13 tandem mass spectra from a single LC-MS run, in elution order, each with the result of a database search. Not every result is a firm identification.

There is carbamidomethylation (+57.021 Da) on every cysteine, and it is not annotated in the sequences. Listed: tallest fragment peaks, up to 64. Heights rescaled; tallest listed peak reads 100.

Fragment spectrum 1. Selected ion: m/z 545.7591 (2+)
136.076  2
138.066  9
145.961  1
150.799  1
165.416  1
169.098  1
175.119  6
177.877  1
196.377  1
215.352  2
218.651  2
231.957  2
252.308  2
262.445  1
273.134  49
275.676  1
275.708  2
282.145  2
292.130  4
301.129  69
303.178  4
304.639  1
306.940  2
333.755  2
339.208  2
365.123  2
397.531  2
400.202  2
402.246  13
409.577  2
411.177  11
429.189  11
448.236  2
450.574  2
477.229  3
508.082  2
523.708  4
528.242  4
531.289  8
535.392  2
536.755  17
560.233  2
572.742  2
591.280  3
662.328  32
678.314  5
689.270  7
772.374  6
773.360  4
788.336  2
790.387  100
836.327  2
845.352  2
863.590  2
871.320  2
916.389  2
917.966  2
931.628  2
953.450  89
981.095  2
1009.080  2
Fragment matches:
- 175.119: y1
- 303.178: y3
- 402.246: y4
- 531.289: y5
- 662.328: y6
- 790.387: y7
- 953.450: y8
- 477.229: y8²⁺
- 301.129: b2
- 429.189: b3
- 560.233: b4
- 689.270: b5
- 788.336: b6
- 916.389: b8
- 772.374: y7-H2O
- 773.360: y7-NH3
- 411.177: b3-H2O
- 273.134: a2
- 536.755: p-H2O²⁺
- 292.130: internal YQ
- 136.076: immonium Y
Rank 1: HYQMEVGAR
Confidence: 0.99

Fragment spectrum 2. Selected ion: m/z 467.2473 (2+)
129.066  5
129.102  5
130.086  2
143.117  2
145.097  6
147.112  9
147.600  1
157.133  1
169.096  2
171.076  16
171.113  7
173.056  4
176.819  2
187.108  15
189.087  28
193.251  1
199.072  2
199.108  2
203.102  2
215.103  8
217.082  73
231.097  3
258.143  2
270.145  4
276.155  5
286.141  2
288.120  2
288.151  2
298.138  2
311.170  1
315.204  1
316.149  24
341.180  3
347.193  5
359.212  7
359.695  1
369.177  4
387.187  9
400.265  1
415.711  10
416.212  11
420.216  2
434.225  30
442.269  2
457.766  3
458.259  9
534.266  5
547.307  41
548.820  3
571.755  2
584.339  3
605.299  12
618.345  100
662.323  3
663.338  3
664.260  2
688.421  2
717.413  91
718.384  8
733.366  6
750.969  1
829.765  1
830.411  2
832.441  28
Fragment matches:
- 147.112: y1
- 276.155: y2
- 347.193: y3
- 434.225: y4
- 547.307: y5
- 618.345: y6
- 717.413: y7
- 359.212: y7²⁺
- 832.441: y8
- 217.082: b2
- 316.149: b3
- 387.187: b4
- 129.102: y1-H2O
- 130.086: y1-NH3
- 258.143: y2-H2O
- 416.212: y4-H2O
- 199.072: b2-H2O
- 298.138: b3-H2O
- 369.177: b4-H2O
- 189.087: a2
- 143.117: internal VA-CO
- 171.113: internal VA
- 286.141: internal DVA
- 288.120: internal SAE
Rank 1: TDVAISAEK
Confidence: 0.99
Another precursor seems to contribute: DVIANASSR, 2+, precursor 466.74. Ions: b2 215.103, y4 420.216, y5 534.266, y6 605.299, y7 718.384

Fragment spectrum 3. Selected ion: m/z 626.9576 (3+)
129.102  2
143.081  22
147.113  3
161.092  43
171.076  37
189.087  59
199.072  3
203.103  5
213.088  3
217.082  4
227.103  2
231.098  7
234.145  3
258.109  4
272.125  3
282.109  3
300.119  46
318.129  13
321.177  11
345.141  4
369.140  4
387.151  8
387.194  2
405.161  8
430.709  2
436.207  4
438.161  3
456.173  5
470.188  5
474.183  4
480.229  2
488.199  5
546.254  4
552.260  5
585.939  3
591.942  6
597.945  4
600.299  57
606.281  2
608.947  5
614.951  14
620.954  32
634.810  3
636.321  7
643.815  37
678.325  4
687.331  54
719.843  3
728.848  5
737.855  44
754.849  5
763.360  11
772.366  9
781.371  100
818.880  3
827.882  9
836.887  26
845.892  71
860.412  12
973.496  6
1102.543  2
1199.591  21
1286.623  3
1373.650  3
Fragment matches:
- 147.113: y1
- 234.145: y2
- 321.177: y3
- 161.092: y3²⁺
- 436.207: y4
- 636.321: y6
- 387.194: y7²⁺
- 860.412: y8
- 430.709: y8²⁺
- 973.496: y9
- 1102.543: y10
- 1199.591: y11
- 600.299: y11²⁺
- 1286.623: y12
- 643.815: y12²⁺
- 1373.650: y13
- 687.331: y13²⁺
- 737.855: y14²⁺
- 781.371: y15²⁺
- 845.892: y16²⁺
- 597.945: y17³⁺
- 189.087: b2
- 318.129: b3
- 405.161: b4
- 129.102: y1-H2O
- 634.810: y12-H2O²⁺
- 678.325: y13-H2O²⁺
- 728.848: y14-H2O²⁺
- 772.366: y15-H2O²⁺
- 836.887: y16-H2O²⁺
- 171.076: b2-H2O
- 300.119: b3-H2O
- 387.151: b4-H2O
- 488.199: b5-H2O
- 620.954: p-H2O³⁺
- 199.072: internal ES-H2O
- 203.103: internal TE-CO
- 213.088: internal TE-H2O
- 217.082: internal ES
- 227.103: internal PE
- 231.098: internal TE
- 272.125: internal SSP
Rank 1: STESTSSPELSHSLDSSK
Confidence: 0.99

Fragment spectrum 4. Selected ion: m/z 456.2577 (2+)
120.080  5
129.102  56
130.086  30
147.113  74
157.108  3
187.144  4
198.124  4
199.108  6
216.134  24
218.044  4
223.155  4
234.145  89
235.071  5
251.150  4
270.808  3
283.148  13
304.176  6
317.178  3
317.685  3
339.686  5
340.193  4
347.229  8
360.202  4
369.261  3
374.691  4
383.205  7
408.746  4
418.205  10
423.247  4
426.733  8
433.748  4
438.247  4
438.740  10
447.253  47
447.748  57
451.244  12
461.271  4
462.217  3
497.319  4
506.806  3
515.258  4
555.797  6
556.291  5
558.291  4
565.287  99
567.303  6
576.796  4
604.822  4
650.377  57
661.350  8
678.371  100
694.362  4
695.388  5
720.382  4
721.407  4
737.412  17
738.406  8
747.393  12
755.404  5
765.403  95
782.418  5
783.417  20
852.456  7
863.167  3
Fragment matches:
- 147.113: y1
- 234.145: y2
- 347.229: y3
- 461.271: y4
- 755.404: y6
- 304.176: b2
- 451.244: b3
- 565.287: b4
- 283.148: b4²⁺
- 678.371: b5
- 339.686: b5²⁺
- 765.403: b6
- 383.205: b6²⁺
- 129.102: y1-H2O
- 130.086: y1-NH3
- 216.134: y2-H2O
- 661.350: b5-NH3
- 747.393: b6-H2O
- 374.691: b6-NH3²⁺
- 423.247: a3
- 650.377: a5
- 737.412: a6
- 447.253: p-H2O²⁺
- 447.748: p-NH3²⁺
- 120.080: immonium F
Rank 1: RFFNLSK
Confidence: 0.99

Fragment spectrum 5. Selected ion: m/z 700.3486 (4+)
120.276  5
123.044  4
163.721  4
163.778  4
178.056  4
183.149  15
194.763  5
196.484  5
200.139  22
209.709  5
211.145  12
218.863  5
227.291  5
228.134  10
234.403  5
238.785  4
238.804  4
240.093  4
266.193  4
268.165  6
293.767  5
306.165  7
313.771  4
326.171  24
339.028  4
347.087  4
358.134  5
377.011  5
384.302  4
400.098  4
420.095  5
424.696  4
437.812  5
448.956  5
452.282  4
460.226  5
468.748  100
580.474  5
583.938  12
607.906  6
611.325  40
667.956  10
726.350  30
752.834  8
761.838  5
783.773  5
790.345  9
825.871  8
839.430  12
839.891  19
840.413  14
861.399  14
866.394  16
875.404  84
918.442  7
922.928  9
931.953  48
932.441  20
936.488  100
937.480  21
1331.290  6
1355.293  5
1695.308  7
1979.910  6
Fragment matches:
- 611.325: y5
- 306.165: y5²⁺
- 726.350: y6
- 839.430: y7
- 936.488: y8
- 468.748: y8²⁺
- 228.134: b2
- 790.345: b14²⁺
- 839.891: b15²⁺
- 875.404: b16²⁺
- 583.938: b16³⁺
- 931.953: b17²⁺
- 866.394: b16-H2O²⁺
- 922.928: b17-H2O²⁺
- 200.139: a2
- 183.149: internal IP-CO
- 211.145: internal IP
- 268.165: internal PAV
- 326.171: internal PID
Rank 1: NIENEDHENTKSPAVAIPIDPNQPR
Confidence: 0.90

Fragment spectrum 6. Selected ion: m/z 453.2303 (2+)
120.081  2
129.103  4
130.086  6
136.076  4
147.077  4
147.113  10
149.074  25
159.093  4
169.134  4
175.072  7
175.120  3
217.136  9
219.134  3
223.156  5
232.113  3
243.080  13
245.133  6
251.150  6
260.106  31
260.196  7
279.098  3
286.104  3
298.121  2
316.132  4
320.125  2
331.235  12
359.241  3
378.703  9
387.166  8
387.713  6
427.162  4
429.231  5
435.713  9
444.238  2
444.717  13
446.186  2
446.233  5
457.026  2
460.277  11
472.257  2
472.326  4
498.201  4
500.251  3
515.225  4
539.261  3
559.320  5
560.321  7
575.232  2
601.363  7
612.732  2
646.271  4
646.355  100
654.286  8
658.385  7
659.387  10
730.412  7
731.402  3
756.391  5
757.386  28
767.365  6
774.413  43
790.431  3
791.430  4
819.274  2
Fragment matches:
- 147.113: y1
- 260.196: y2
- 331.235: y3
- 460.277: y4
- 646.355: y5
- 774.413: y6
- 387.713: y6²⁺
- 260.106: b2
- 446.186: b3
- 575.232: b4
- 646.271: b5
- 129.103: y1-H2O
- 130.086: y1-NH3
- 757.386: y6-NH3
- 378.703: y6-H2O²⁺
- 243.080: b2-NH3
- 232.113: a2
- 444.717: p-NH3²⁺
- 298.121: internal WE-H2O
- 316.132: internal WE
- 387.166: internal WEA
- 500.251: internal WEAL
- 515.225: internal QWEA
- 159.093: immonium W
Rank 1: MQWEALK
Confidence: 0.99

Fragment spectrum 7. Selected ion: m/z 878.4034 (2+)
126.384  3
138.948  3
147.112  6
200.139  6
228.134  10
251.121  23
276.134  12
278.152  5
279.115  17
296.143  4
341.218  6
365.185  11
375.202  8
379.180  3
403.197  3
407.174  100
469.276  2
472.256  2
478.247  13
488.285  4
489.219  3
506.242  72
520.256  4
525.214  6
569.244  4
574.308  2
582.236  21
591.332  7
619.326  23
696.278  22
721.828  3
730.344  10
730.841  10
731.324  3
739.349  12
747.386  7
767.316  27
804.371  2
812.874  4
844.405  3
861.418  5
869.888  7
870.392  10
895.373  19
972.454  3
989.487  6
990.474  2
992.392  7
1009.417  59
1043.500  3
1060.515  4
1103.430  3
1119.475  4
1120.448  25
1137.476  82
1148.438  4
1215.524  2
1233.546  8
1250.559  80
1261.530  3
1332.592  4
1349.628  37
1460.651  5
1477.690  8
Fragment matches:
- 147.112: y1
- 278.152: y2
- 365.185: y3
- 525.214: y4
- 582.236: y5
- 696.278: y6
- 767.316: y7
- 895.373: y8
- 1009.417: y9
- 1137.476: y10
- 569.244: y10²⁺
- 1250.559: y11
- 1349.628: y12
- 1477.690: y13
- 739.349: y13²⁺
- 812.874: y14²⁺
- 279.115: b2
- 407.174: b3
- 506.242: b4
- 619.326: b5
- 747.386: b6
- 989.487: b8
- 1060.515: b9
- 992.392: y9-NH3
- 1119.475: y10-H2O
- 1120.448: y10-NH3
- 1332.592: y12-NH3
- 730.344: y13-H2O²⁺
- 804.371: y14-NH3²⁺
- 489.219: b4-NH3
- 844.405: b7-NH3
- 972.454: b8-NH3
- 1043.500: b9-NH3
- 251.121: a2
- 379.180: a3
- 478.247: a4
- 591.332: a5
- 869.888: p-NH3²⁺
- 200.139: internal QV-CO
- 228.134: internal QV
- 276.134: internal FQ
- 341.218: internal QVI
- 375.202: internal FQV
- 469.276: internal QVIQ
- 488.285: internal FQVI
- 730.841: y13-H2O²⁺ 13C
- 870.392: p-NH3²⁺ 13C
Rank 1: MFQVIQNQANGCSMK
Confidence: 0.99

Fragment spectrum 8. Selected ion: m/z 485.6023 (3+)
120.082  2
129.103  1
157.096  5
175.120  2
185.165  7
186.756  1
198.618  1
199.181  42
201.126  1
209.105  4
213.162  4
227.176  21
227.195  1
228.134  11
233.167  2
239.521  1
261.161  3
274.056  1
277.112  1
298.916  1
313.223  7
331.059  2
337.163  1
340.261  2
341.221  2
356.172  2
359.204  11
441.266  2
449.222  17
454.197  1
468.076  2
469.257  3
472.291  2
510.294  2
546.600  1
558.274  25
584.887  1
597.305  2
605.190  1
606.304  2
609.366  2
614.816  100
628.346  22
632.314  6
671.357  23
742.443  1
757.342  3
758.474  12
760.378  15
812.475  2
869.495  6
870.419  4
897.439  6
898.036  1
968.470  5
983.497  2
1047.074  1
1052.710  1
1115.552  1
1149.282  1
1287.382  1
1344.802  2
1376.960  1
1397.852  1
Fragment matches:
- 175.120: y1
- 359.204: y3
- 472.291: y4
- 632.314: y5
- 760.378: y6
- 897.439: y7
- 449.222: y7²⁺
- 968.470: y8
- 1115.552: y9
- 558.274: y9²⁺
- 614.816: y10²⁺
- 671.357: y11²⁺
- 227.176: b2
- 340.261: b3
- 983.497: b8
- 228.134: y4-NH3²⁺
- 606.304: y10-NH3²⁺
- 199.181: a2
- 209.105: internal AH
- 233.167: internal LF-CO
- 261.161: internal LF
- 337.163: internal AHQ
- 356.172: internal FAH
- 469.257: internal LFAH
- 120.082: immonium F
Rank 1: LLLFAHQCIPSR
Confidence: 0.99

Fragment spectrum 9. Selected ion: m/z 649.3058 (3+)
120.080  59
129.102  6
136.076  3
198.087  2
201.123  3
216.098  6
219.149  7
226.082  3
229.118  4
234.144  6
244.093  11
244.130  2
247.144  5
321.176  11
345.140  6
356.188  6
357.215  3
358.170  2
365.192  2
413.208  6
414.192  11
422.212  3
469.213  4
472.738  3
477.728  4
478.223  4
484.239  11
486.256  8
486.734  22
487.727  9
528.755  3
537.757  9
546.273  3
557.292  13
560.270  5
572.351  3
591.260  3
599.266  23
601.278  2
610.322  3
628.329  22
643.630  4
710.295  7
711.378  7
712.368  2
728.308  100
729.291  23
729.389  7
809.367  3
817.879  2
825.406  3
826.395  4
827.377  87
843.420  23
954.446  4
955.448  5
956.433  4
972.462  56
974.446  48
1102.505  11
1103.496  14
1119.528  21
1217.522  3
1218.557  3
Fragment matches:
- 234.144: y2
- 321.176: y3
- 484.239: y4
- 599.266: y5
- 728.308: y6
- 827.377: y7
- 414.192: y7²⁺
- 974.446: y8
- 487.727: y8²⁺
- 1103.496: y9
- 1217.522: y10
- 244.130: b2
- 357.215: b3
- 486.256: b4
- 557.292: b5
- 628.329: b6
- 365.192: b7²⁺
- 843.420: b8
- 422.212: b8²⁺
- 972.462: b9
- 486.734: b9²⁺
- 1119.528: b10
- 560.270: b10²⁺
- 129.102: y1-H2O
- 710.295: y6-H2O
- 809.367: y7-H2O
- 956.433: y8-H2O
- 610.322: b6-H2O
- 356.188: b7-H2O²⁺
- 825.406: b8-H2O
- 826.395: b8-NH3
- 413.208: b8-H2O²⁺
- 954.446: b9-H2O
- 477.728: b9-H2O²⁺
- 478.223: b9-NH3²⁺
- 1102.505: b10-NH3
- 643.630: p-NH3³⁺
- 198.087: internal TN-H2O
- 201.123: internal DL-CO
- 216.098: internal TN
- 219.149: internal FV-CO
- 226.082: internal NE-H2O
- 229.118: internal DL
- 244.093: internal NE
- 247.144: internal FV
- 345.140: internal TNE
- 358.170: internal AATN
- 120.080: immonium F
- 136.076: immonium Y
Rank 1: KDLEAATNEFVEDYSSK
Confidence: 0.99

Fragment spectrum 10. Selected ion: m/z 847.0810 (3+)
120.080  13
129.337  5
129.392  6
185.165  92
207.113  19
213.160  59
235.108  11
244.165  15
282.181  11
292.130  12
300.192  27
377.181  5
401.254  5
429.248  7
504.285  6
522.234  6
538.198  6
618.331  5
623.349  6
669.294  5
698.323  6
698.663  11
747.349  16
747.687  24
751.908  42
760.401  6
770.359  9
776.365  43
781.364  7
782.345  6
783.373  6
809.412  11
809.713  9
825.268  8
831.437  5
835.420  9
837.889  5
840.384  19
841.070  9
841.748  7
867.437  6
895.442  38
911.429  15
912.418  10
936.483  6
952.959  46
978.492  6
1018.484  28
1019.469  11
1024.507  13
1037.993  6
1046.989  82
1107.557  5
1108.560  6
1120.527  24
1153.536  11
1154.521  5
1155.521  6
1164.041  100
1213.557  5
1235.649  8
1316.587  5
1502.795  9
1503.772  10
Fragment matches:
- 623.349: y5
- 760.401: y6
- 831.437: y7
- 1107.557: y9
- 1235.649: y10
- 618.331: y10²⁺
- 1502.795: y13
- 751.908: y13²⁺
- 809.412: y14²⁺
- 895.442: y16²⁺
- 952.959: y17²⁺
- 1018.484: y18²⁺
- 1046.989: y19²⁺
- 1120.527: y20²⁺
- 747.349: y20³⁺
- 1164.041: y21²⁺
- 776.365: y21³⁺
- 1213.557: y22²⁺
- 213.160: b2
- 300.192: b3
- 504.285: b5
- 781.364: b15²⁺
- 1037.993: y19-H2O²⁺
- 1155.521: y21-NH3²⁺
- 282.181: b3-H2O
- 429.248: b4-H2O
- 185.165: a2
- 841.070: p-H2O³⁺
- 207.113: internal SF-CO
- 235.108: internal SF
- 292.130: internal SFG
- 120.080: immonium F
- 747.687: y20³⁺ 13C
- 1108.560: y9 13C
Rank 1: LVSFGMDGDDPAVKEFAHTLYAR
Confidence: 0.99

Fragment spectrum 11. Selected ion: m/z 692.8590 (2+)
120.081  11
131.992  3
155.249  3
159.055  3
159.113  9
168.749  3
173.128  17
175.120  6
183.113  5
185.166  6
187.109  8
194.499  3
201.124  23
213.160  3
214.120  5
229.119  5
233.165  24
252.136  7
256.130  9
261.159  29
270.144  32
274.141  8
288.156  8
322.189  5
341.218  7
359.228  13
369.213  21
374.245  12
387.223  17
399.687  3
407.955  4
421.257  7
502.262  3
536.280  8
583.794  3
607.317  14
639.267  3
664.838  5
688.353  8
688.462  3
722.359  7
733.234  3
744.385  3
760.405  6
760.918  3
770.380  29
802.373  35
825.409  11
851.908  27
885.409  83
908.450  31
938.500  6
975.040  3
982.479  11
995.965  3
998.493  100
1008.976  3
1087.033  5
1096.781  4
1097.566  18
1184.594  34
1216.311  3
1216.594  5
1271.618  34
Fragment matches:
- 175.120: y1
- 322.189: y2
- 421.257: y3
- 536.280: y4
- 607.317: y5
- 770.380: y6
- 885.409: y7
- 998.493: y8
- 1097.566: y9
- 1184.594: y10
- 1271.618: y11
- 201.124: b2
- 288.156: b3
- 387.223: b4
- 583.794: y10-H2O²⁺
- 183.113: b2-H2O
- 270.144: b3-H2O
- 369.213: b4-H2O
- 173.128: a2
- 359.228: a4
- 159.113: internal SV-CO
- 185.166: internal VI-CO
- 187.109: internal SV
- 213.160: internal VI
- 229.119: internal ID
- 256.130: internal SSV-H2O
- 274.141: internal SSV
- 120.081: immonium F
Rank 1: ISSVIDYADVFR
Confidence: 0.99

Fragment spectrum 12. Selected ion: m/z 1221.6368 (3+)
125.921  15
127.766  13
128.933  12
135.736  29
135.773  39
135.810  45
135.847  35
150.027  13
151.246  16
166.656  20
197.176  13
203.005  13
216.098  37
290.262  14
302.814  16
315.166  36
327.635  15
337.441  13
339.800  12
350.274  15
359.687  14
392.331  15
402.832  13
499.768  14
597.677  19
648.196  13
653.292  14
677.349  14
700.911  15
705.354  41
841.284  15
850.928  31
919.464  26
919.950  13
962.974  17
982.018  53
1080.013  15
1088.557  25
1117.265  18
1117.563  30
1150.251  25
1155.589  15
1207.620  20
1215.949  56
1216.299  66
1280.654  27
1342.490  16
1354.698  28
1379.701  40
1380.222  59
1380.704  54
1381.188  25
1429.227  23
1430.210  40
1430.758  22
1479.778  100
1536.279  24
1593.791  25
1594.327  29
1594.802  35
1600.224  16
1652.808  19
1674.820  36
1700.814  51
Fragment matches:
- 850.928: y16²⁺
- 919.464: y17²⁺
- 1379.701: y26²⁺
- 1429.227: y27²⁺
- 1479.778: y28²⁺
- 216.098: b2
- 315.166: b3
- 705.354: b6
- 1354.698: b12
- 982.018: b18²⁺
- 1380.222: b26-NH3²⁺
- 1215.949: p-NH3³⁺
Rank 1: SQVYNITVAQHITSLAVHPDGNLFVAGLENGELR
Confidence: 0.60

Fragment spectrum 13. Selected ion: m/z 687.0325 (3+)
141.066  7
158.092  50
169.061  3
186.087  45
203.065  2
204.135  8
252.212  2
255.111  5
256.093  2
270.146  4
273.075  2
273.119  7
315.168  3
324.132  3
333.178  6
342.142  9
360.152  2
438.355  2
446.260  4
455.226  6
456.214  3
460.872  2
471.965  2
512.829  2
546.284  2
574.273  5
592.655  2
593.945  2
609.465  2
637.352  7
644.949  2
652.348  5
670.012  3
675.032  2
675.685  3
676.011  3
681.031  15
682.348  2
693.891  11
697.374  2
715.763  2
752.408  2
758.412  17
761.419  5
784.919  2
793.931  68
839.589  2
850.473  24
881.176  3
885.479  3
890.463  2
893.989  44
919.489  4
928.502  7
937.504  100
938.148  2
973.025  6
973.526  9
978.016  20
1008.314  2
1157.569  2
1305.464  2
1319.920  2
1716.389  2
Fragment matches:
- 204.135: y2
- 333.178: y3
- 446.260: y4
- 761.419: y7
- 890.463: y8
- 637.352: y11²⁺
- 693.891: y12²⁺
- 758.412: y13²⁺
- 793.931: y14²⁺
- 850.473: y15²⁺
- 893.989: y16²⁺
- 937.504: y17²⁺
- 973.025: y18²⁺
- 186.087: b2
- 273.119: b3
- 360.152: b4
- 315.168: y3-H2O
- 784.919: y14-H2O²⁺
- 885.479: y16-NH3²⁺
- 928.502: y17-H2O²⁺
- 169.061: b2-NH3
- 255.111: b3-H2O
- 256.093: b3-NH3
- 342.142: b4-H2O
- 455.226: b5-H2O
- 158.092: a2
- 681.031: p-H2O³⁺
- 973.526: y18²⁺ 13C
Rank 1: NASSIAEINRLEAMLLEGK
Confidence: 0.99

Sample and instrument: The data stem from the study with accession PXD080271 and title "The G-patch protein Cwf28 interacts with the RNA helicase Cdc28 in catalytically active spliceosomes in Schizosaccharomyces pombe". Sample organism: Schizosaccharomyces pombe. The study asks which proteins associate with the essential fission yeast G-patch protein Cwf28, to place it within the spliceosome. Native Cwf28-containing complexes were isolated by tandem affinity purification from a TAP-tagged strain and identified by LC-MS/MS. Two biological replicates were each measured in technical duplicate, with no control pulldown. Experimental condition: strain: h- cwf28-TAP::KanMX4; genotype: Cwf28 C-terminally TAP-tagged; material: tandem affinity purification eluate from cells; treatment: bait: Cwf28-TAP; medium: YE + 5S, 32 °C; extract: tandem affinity purification, tryptic digest. Cleaved with trypsin. Fragmentation: HCD; instrument: LTQ Orbitrap Elite.